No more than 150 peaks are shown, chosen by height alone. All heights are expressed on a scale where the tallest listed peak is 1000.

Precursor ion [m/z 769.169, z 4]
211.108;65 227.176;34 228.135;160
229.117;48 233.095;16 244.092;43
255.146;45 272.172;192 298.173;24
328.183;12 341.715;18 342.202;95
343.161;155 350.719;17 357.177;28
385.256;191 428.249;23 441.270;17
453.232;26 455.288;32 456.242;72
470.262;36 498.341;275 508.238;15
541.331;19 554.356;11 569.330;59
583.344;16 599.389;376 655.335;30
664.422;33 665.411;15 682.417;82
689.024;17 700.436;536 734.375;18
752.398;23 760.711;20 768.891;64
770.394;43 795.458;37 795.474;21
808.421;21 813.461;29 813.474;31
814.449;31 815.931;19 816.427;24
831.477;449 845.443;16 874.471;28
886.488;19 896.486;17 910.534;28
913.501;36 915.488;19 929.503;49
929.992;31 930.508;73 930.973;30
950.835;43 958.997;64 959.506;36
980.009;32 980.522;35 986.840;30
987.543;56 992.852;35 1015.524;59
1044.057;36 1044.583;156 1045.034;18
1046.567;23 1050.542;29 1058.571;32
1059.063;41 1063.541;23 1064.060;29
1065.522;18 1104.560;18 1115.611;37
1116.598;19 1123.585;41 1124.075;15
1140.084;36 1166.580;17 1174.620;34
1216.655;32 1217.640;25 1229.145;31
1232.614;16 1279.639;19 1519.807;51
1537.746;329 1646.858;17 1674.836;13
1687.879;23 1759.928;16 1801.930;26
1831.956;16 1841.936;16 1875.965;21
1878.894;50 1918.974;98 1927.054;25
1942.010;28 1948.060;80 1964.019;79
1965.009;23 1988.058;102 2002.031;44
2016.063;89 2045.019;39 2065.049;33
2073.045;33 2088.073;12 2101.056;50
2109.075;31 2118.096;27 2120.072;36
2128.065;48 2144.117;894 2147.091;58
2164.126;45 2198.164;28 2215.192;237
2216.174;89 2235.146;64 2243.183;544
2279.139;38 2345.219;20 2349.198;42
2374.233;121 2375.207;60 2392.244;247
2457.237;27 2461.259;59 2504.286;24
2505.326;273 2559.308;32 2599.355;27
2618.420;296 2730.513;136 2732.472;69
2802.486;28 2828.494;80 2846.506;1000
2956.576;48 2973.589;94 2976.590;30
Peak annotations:
272.172	y2
385.256	y3
498.341	y4
599.389	y5
700.436	y6
350.719	y6^2+
831.477	y7
1044.583	y10
1115.611	y11
1964.019	y19
2065.049	y20
2164.126	y21
2279.139	y22
1140.084	y22^2+
2392.244	y23
2505.326	y24
2618.420	y25
2846.506	y27
228.135	b2
343.161	b3
456.242	b4
569.330	b5
682.417	b6
910.534	b8
2144.117	b21
2243.183	b22
2374.233	b23
2802.486	b27
255.146	y2-NH3
341.715	y6-H2O^2+
813.461	y7-H2O
814.449	y7-NH3
2147.091	y21-NH3
2375.207	y23-NH3
2828.494	y27-H2O
2956.576	y28-H2O
211.108	b2-NH3
1942.010	b18-NH3
2457.237	b24-H2O
2559.308	b25-NH3
428.249	a4
541.331	a5
2215.192	a22
227.176	int LL
229.117	int DL
233.095	int MT
244.092	int QD
342.202	int DLL
357.177	int QDL
441.270	int LLDV
455.288	int DLLL
470.262	int QDLL
1965.009	y19 13C
Proposed peptide: VQDLLLLDVTPLSLGLETAGGVMTTLIPR with a calcium ion in place of two protons (+37.947 Da) (unlocalised)
Conf.: highly likely, 90%
Could also be: none found
From protein: Heat shock 70 kDa protein 1 (HSP70-1, P22953) | Residues: 394-422 | Observed mass: 3072.647 Da

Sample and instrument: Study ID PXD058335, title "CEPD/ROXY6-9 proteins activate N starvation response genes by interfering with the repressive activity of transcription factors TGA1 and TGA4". Taxon: Arabidopsis thaliana. Experimental condition: strain: Col-0; material: root; treatment: biotin 150 µM, 1 h; extract: streptavidin pull-down of biotinylated proteins. The protein sample was treated with trypsin for digestion. The instrument used was Q Exactive HF. The software merged each recognised isotope cluster into one peak at charge 1.